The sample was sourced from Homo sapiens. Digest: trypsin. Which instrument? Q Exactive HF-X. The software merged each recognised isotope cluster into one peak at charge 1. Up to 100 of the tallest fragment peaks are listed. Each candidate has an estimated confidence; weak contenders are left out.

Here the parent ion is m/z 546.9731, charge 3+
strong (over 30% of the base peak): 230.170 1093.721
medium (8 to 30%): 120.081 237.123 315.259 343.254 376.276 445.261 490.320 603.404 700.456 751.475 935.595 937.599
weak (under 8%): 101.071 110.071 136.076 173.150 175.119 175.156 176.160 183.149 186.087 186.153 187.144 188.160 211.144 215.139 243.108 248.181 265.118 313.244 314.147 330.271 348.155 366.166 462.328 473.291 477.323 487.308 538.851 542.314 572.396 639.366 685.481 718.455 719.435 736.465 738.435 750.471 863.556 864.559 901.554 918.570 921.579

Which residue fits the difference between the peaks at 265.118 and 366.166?
Gap: 101.048 | Match: threonine (T) | Residue mass: 101.048

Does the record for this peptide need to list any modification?
Yes, modified as follows: a TMT 6/10/11-plex tag on K12.

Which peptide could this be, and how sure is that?
TYTIANQFPLNK(+229.16), secure, 99%

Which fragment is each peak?
230.17 cleaved tag, 490.32 y2+, 603.40 y3+, 120.08 imm. F, 700.46 y4+, 376.28 y1+, 237.12 a2+, 136.08 imm. Y, 265.12 b2+, 348.16 b3-H2O+, 473.29 y2-NH3+, 366.17 b3+, 101.07 imm. Q, 314.15 internal ANQ